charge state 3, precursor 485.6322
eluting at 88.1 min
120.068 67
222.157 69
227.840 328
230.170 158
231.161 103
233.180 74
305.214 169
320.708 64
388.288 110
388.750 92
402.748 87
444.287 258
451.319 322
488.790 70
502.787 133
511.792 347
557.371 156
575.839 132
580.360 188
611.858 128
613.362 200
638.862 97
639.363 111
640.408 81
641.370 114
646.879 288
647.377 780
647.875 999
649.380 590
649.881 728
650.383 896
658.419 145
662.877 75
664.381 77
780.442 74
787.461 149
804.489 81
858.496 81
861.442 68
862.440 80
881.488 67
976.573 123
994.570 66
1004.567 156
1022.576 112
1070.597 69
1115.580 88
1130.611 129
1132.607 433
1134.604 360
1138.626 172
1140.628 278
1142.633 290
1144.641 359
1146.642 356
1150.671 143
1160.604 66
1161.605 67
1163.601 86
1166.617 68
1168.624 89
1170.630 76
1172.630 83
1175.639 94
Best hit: [+304.2071]-RITEAEK[+304.2071], secure
Precursor error: -0.1 ppm
Explained intensity: 17%
Species: Homo sapiens
Fragment annotation:
- 451.319: y1
- 580.360: y2
- 305.214: tag ion
- 1004.567: b6
- 557.371: b2-NH3
- 787.461: b4-NH3
- 658.419: b3-NH3
- 502.787: b6++
- 976.573: a6
- 231.161: b1++
- 402.748: b4++
- 804.489: b4
- 858.496: b5-NH3
- 780.442: y4
- 488.790: y6-H2O++
- 881.488: y5
- 994.570: y6

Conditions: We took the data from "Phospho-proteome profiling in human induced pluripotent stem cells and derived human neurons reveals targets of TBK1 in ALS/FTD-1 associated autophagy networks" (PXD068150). Source species: Homo sapiens. Experimental condition: method: TMTpro 18-plex, Orbitrap HCD MS2. Enzyme: trypsin. MS/MS fragmentation: HCD.